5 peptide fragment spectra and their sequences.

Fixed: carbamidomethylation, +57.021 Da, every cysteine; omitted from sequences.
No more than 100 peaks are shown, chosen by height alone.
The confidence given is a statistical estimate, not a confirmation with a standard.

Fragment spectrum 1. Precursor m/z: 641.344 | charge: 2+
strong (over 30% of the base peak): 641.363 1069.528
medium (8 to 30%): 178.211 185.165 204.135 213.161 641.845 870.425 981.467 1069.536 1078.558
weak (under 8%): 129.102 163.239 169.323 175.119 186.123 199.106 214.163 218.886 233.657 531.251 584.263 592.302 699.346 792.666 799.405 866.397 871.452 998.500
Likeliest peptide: VLAQATHELDGK
Estimated confidence: strong
Other possibilities: n/a
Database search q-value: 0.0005
Residues whose order the peaks leave open: V1-L2, T6-D10, G11-K12
Fragment ions:
m/z 129.102: y1-H2O
m/z 185.165: a2
m/z 186.123: y2-H2O
m/z 204.135: y2
m/z 213.161: b2
m/z 214.163: b2 M+1
m/z 799.405: y7
m/z 870.425: y8
m/z 981.467: y9-NH3
m/z 998.500: y9
m/z 1069.528: y10
m/z 1078.558: b10

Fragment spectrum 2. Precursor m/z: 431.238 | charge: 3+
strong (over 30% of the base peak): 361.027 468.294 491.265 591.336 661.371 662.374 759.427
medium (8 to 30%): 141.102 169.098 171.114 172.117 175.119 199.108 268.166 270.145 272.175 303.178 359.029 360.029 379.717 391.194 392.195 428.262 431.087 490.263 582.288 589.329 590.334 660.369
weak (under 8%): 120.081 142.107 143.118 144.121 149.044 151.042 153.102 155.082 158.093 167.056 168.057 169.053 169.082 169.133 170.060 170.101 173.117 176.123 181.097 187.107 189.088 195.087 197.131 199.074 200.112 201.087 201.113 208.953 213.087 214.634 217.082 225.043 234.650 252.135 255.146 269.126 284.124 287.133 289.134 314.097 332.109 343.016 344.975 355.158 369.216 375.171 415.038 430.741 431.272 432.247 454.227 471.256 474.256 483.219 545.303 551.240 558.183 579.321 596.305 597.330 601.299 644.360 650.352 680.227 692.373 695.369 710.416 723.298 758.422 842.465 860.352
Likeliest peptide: VPDAAQLEPVPR
Estimated confidence: strong
Other possibilities: n/a
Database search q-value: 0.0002
Residues whose order the peaks leave open: V1-P2, D3-A5, P9-V10
Fragment ions:
m/z 158.093: y1-NH3
m/z 169.133: a2
m/z 175.119: y1
m/z 176.123: y1 M+1
m/z 197.131: b2
m/z 234.650: y4++
m/z 255.146: y2-NH3
m/z 272.175: y2
m/z 454.227: b5
m/z 468.294: y4
m/z 579.321: y5-H2O
m/z 582.288: b6
m/z 597.330: y5
m/z 695.369: b7
m/z 710.416: y6

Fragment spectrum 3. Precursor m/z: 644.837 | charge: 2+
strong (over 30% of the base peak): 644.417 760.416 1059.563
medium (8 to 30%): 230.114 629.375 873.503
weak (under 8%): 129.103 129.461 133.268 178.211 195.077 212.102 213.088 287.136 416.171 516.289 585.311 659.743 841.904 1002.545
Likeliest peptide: TQGEIMINNIR
Estimated confidence: very strong
Other possibilities: n/a
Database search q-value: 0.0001
Residues whose order the peaks leave open: T1-Q2, N8-R11
Fragment ions:
m/z 212.102: b2-H2O
m/z 213.088: b2-NH3
m/z 230.114: b2
m/z 287.136: b3
m/z 516.289: y4
m/z 585.311: y10-H2O++
m/z 629.375: y5
m/z 760.416: y6
m/z 873.503: y7
m/z 1002.545: y8
m/z 1059.563: y9

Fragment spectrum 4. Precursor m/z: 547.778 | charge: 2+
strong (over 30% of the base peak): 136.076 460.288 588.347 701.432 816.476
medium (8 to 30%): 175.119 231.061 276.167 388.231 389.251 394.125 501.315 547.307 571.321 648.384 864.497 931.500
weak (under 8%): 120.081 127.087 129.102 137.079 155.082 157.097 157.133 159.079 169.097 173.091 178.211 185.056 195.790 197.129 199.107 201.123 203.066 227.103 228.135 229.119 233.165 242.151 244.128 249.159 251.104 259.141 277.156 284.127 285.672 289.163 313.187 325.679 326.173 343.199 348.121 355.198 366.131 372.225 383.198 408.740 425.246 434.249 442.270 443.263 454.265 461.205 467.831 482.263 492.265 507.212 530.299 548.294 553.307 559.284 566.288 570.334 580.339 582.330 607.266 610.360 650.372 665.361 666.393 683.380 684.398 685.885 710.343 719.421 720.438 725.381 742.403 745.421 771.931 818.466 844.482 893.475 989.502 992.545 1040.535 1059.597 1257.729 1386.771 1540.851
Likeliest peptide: DDYLQALTR
Estimated confidence: very strong
Other possibilities: n/a
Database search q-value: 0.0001
Residues whose order the peaks leave open: none
Fragment ions:
m/z 136.076: imm(Y)
m/z 137.079: imm(Y) M+1
m/z 175.119: y1
m/z 203.066: a2
m/z 231.061: b2
m/z 242.151: internal-LQ
m/z 249.159: internal-YL-CO
m/z 259.141: y2-NH3
m/z 276.167: y2
m/z 277.156: internal-YL
m/z 285.672: y5-H2O++
m/z 313.187: internal-LQA
m/z 366.131: a3
m/z 372.225: y3-NH3
m/z 389.251: y3
m/z 394.125: b3
m/z 443.263: y4-NH3
m/z 460.288: y4
m/z 507.212: b4
m/z 570.334: y5-H2O
m/z 571.321: y5-NH3
m/z 588.347: y5
m/z 684.398: y6-NH3
m/z 701.432: y6
m/z 864.497: y7

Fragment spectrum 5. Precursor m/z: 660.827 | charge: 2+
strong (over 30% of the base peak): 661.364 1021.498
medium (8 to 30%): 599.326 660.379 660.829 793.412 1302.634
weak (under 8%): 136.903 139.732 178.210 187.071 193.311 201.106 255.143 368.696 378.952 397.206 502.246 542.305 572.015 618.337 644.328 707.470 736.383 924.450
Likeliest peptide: EGLPMGHGGAAAPR
Estimated confidence: very strong
Other possibilities: n/a
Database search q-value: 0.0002
Residues whose order the peaks leave open: E1-G2, G9-R14
Fragment ions:
m/z 187.071: b2
m/z 255.143: y2-NH3
m/z 368.696: y8++
m/z 397.206: b4
m/z 542.305: y6
m/z 599.326: y7
m/z 660.829: p++
m/z 736.383: y8
m/z 793.412: y9
m/z 924.450: y10
m/z 1021.498: y11

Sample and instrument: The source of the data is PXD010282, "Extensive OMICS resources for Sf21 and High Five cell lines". The study covers Spodoptera frugiperda and Trichoplusia ni. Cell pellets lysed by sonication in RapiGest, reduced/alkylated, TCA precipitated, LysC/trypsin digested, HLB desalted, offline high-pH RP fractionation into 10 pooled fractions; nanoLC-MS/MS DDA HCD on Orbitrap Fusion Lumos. Proteins were digested with trypsin. Fragments with a clear isotope pattern were recalculated as singly charged ions.